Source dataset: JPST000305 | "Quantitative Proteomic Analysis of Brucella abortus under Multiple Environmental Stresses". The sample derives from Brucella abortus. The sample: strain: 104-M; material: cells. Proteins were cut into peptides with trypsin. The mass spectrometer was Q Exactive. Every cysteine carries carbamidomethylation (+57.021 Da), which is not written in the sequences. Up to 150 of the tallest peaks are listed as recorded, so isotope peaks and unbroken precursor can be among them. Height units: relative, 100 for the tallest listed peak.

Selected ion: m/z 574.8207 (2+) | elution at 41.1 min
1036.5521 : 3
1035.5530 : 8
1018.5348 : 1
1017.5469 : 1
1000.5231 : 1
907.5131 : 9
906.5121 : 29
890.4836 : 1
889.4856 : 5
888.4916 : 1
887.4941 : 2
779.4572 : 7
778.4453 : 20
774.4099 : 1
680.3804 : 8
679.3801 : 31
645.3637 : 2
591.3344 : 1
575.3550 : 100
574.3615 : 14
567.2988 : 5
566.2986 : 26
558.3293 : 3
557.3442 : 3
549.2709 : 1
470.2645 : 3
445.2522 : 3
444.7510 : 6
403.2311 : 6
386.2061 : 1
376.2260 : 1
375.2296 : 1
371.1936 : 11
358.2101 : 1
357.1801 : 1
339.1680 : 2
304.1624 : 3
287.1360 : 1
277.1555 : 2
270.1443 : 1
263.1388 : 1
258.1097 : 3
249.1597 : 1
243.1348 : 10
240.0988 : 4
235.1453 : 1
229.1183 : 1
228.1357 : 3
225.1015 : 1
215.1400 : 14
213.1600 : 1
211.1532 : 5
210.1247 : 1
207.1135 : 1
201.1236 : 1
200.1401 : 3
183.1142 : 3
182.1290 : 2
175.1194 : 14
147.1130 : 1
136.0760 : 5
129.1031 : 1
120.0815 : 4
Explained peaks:
Y immonium	136.08
y1	175.12
int. QV-CO	200.14
int. VE-CO	201.12
int. VI	213.16
a2	215.14
int. QV	228.14
int. VE	229.12
int. YV-CO	235.15
int. EQ-H2O	240.10
b2	243.13
int. IY-CO	249.16
int. EQ	258.11
int. YV	263.14
int. IY	277.16
y2-NH3	287.14
y2	304.16
int. EQV-H2O	339.17
int. EQV	357.18
b3	371.19
int. VIY	376.23
y3-NH3	386.21
y3	403.23
y7-H2O 2+	444.75
y7-H2O 2+ M+1	445.25
b4	470.26
y4-NH3	549.27
y4	566.30
y4 M+1	567.30
y5	679.38
y5 M+1	680.38
y6	778.45
y7-NH3	889.49
y7-NH3 M+1	890.48
y7	906.51
y7 M+1	907.51
y8-H2O	1017.55
y8	1035.55
y8 M+1	1036.55
Candidate: IEQVIYVER
P(correct): 99%
Other candidates: none
Mods: none | Formula: C52H85N13O16 | Mass error: +2.7 ppm | Bonds covered: 8 of 8 | From protein: GTPase Era (era, Q57E79) | Organism: Brucella abortus | Stretches of unproven order: none